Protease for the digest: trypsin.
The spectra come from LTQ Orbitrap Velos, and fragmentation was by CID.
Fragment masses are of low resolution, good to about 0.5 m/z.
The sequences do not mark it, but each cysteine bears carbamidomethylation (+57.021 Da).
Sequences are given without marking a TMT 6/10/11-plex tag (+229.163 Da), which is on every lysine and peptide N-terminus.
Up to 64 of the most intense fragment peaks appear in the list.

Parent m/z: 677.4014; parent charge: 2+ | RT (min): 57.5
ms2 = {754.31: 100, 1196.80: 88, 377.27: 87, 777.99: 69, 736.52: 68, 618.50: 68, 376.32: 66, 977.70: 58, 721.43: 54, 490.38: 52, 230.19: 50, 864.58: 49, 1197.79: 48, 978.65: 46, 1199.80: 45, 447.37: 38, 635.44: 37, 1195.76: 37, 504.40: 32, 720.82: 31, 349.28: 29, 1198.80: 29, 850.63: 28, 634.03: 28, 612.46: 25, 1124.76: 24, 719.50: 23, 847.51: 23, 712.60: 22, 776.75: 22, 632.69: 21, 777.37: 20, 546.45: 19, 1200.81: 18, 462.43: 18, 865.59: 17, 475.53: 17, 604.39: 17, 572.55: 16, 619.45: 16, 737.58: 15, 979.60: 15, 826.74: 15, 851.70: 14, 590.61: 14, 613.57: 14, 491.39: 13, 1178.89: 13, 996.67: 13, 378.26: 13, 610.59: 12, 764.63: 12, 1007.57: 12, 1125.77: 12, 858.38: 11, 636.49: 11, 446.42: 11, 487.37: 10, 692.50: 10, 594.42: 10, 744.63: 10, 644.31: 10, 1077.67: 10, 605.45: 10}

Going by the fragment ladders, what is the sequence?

For precursor m/z 677.4014 and charge 2+: neutral mass 1352.788 Da.

y ladder (C-terminus first), start = water + proton (19.018):
y1 376.32: +357.30 = K(+229.16)
y2 504.40: +128.08 = Q
y3 635.44: +131.04 = M
y4 736.52: +101.08 = T
y5 864.58: +128.06 = Q
y6 977.70: +113.12 = L/I
Whole peptide (MH+) minus the last y ion: 376.10 = F with the terminal +229.16

b-ion series, N-terminus onward, starting at 1.007 (a proton):
b1 377.27: +376.26 = F with the terminal +229.16
b2 490.38: +113.11 = L/I
b3 618.50: +128.12 = Q
b4 719.50: +101.00 = T
b5 850.63: +131.13 = M
Remaining mass between the last b ion and MH+ - H2O: 485.15 = perhaps K(+229.16) + Q (order unknown)

Peptide: FLQTMQK | calculated mass: 1352.789 Da. The steps do not tell L from I, so the letters chosen there are not shown by the ladders.

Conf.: 0.99
Explained peaks: 349.28: a1; 376.32: y1; 377.27: b1; 378.26: b1 13C; 462.43: a2; 487.37: y2-NH3; 490.38: b2; 491.39: b2 13C; 504.40: y2; 590.61: a3; 618.50: b3; 619.45: b3 13C; 635.44: y3; 636.49: y3 13C; 719.50: b4; 736.52: y4; 737.58: y4 13C; 847.51: y5-NH3; 850.63: b5; 851.70: b5 13C; 864.58: y5; 865.59: y5 13C; 977.70: y6